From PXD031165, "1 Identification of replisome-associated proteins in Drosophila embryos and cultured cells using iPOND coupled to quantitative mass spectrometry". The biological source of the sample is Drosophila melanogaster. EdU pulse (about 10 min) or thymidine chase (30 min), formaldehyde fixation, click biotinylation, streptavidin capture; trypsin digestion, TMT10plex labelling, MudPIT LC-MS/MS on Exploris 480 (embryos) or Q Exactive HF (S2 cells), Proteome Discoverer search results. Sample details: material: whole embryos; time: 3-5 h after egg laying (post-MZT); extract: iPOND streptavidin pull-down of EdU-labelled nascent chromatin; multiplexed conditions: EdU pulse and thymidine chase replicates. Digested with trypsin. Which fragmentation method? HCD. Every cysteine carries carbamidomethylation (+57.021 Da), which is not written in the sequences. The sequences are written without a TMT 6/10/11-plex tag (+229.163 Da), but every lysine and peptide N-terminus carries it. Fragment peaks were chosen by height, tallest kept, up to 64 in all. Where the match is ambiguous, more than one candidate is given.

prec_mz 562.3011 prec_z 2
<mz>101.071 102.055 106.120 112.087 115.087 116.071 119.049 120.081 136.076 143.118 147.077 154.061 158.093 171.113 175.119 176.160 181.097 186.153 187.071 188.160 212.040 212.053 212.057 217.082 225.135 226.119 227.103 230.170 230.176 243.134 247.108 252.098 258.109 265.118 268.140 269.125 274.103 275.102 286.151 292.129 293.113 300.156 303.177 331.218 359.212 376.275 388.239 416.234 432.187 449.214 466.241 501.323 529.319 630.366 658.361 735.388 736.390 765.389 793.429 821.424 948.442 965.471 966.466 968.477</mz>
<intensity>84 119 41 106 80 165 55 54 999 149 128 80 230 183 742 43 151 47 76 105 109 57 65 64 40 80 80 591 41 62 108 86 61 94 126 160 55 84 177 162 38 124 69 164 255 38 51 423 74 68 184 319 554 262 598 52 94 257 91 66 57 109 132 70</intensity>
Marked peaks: 175.119: y1 | 303.177: y2 | 466.241: y3 | 765.389: y6 | 359.212: b1 | 416.234: b2 | 529.319: b3 | 658.361: b4 | 821.424: b5 | 158.093: y1-NH3 | 286.151: y2-NH3 | 449.214: y3-NH3 | 331.218: a1 | 388.239: a2 | 501.323: a3 | 630.366: a4 | 793.429: a5 | 143.118: internal GL-CO | 171.113: internal GL | 243.134: internal LE | 265.118: internal EY-CO | 275.102: internal EY-H2O | 292.129: internal YQ | 293.113: internal EY | 300.156: internal GLE | 101.071: imm Q | 102.055: imm E | 112.087: imm R-NH3 | 136.076: imm Y | 230.170: whole tag
Potential peptides:
- EGLEYQR 99%
Mods: only the fixed ones; Chemical formula: C46[13C]4H79N12[15N]O16; Calculated monoisotopic mass: 1122.5872 Da; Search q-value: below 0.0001; Protein's organism: Drosophila melanogaster; Precursor neutral mass: 1122.588 Da; Stretches of unproven order: none